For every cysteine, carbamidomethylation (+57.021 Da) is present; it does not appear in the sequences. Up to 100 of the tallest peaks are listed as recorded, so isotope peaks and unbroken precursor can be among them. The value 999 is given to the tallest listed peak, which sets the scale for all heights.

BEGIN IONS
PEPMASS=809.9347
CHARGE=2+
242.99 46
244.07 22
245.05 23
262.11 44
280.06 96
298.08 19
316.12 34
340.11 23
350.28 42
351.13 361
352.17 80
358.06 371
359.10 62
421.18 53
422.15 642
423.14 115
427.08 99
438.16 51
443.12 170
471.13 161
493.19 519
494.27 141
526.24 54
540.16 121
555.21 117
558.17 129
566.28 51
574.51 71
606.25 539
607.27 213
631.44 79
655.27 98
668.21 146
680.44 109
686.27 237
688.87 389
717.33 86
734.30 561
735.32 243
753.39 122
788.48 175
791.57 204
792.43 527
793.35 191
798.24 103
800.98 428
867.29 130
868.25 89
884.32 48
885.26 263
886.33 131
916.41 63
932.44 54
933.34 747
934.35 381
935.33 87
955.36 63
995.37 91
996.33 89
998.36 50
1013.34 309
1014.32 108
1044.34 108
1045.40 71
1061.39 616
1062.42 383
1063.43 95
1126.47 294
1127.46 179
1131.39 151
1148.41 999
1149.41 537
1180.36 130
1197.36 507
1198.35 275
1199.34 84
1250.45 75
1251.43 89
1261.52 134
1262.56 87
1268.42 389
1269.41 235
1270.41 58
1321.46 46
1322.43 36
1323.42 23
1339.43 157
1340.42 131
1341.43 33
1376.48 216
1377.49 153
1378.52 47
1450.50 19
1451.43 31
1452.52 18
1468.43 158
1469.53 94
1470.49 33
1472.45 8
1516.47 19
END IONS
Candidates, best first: {"IEDLSQQAQLAAAEK(+4)": 0.99}
Monoisotopic mass: 1617.8512 Da
Precursor error: +2.3 ppm
Backbone bonds with an ion: 12 of 14
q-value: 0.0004
Species: Homo sapiens
Neutral mass: 1617.855 Da
Marked peaks:
- 242.99: b2
- 262.11: y2-H2O
- 280.06: y2
- 340.11: b3-H2O
- 351.13: y3
- 352.17: y3 M+1
- 358.06: b3
- 359.10: b3 M+1
- 422.15: y4
- 423.14: y4 M+1
- 443.12: a4
- 471.13: b4
- 493.19: y5
- 494.27: y5 M+1
- 540.16: b5-H2O
- 558.17: b5
- 606.25: y6
- 607.27: y6 M+1
- 631.44: y12 2+
- 668.21: b6-H2O
- 686.27: b6
- 688.87: y13 2+
- 734.30: y7
- 735.32: y7 M+1
- 753.39: y14 2+
- 800.98: precursor-H2O 2+
- 867.29: b8-H2O
- 885.26: b8
- 886.33: b8 M+1
- 916.41: y9-NH3
- 933.34: y9
- 934.35: y9 M+1
- 995.37: b9-H2O
- 1013.34: b9
- 1014.32: b9 M+1
- 1061.39: y10
- 1062.42: y10 M+1
- 1126.47: b10
- 1127.46: b10 M+1
- 1148.41: y11
- 1149.41: y11 M+1
- 1180.36: b11-NH3
- 1197.36: b11
- 1198.35: b11 M+1
- 1250.45: b12-H2O
- 1251.43: b12-NH3
- 1261.52: y12
- 1262.56: y12 M+1
- 1268.42: b12
- 1269.41: b12 M+1
- 1321.46: b13-H2O
- 1339.43: b13
- 1340.42: b13 M+1
- 1376.48: y13
- 1377.49: y13 M+1
- 1450.50: b14-H2O
- 1451.43: b14-NH3
- 1452.52: b14-NH3 M+1

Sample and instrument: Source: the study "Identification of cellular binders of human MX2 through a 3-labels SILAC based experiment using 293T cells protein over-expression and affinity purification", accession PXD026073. Biological source: Homo sapiens. Sample details: strain: 293T; material: cell lysate; extract: streptavidin affinity purification. Protein cleavage by trypsin. These spectra were measured on LTQ Orbitrap Velos. MS2 resolution: low (0.5 m/z tolerance).